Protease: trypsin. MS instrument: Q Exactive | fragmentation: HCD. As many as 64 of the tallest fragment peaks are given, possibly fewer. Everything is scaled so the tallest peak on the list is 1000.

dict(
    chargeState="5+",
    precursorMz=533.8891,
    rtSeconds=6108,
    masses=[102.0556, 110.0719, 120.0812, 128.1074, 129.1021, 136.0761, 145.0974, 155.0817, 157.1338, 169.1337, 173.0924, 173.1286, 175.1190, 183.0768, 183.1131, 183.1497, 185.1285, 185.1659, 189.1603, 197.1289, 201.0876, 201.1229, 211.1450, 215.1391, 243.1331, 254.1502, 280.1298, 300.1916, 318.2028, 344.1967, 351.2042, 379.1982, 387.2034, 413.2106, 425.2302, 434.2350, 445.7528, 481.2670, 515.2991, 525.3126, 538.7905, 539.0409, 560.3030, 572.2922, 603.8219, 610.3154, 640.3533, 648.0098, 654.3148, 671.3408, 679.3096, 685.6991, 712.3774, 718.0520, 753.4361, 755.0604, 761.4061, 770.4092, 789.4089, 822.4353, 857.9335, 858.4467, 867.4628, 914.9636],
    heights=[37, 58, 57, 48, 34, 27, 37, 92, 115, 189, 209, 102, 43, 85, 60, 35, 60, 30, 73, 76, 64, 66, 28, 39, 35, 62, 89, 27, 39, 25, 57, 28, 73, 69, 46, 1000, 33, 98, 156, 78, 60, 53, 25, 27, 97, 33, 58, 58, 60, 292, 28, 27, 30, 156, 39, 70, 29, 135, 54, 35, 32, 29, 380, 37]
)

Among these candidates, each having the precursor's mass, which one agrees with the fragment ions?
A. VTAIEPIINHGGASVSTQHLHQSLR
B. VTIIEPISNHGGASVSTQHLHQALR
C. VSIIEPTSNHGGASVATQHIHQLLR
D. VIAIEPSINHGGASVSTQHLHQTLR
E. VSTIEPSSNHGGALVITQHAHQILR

Answer: A

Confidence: confident, 99%
Peaks accounted for: 102.0556 [immonium E] | 110.0719 [immonium H] | 173.1286 [a2] | 175.1190 [y1] | 183.1131 [b2-H2O] | 201.1229 [b2] | 254.1502 [b3-H2O] | 445.7528 [y7(2+)] | 560.3030 [y9(2+)] | 572.2922 [y16(3+)] | 603.8219 [y10(2+)] | 610.3154 [y17(3+)] | 640.3533 [y5] | 648.0098 [y18(3+)] | 685.6991 [y19(3+)] | 718.0520 [y20(3+)] | 753.4361 [y6] | 789.4089 [y15(2+)] | 822.4353 [y23(3+)] | 857.9335 [y16(2+)] | 914.9636 [y17(2+)]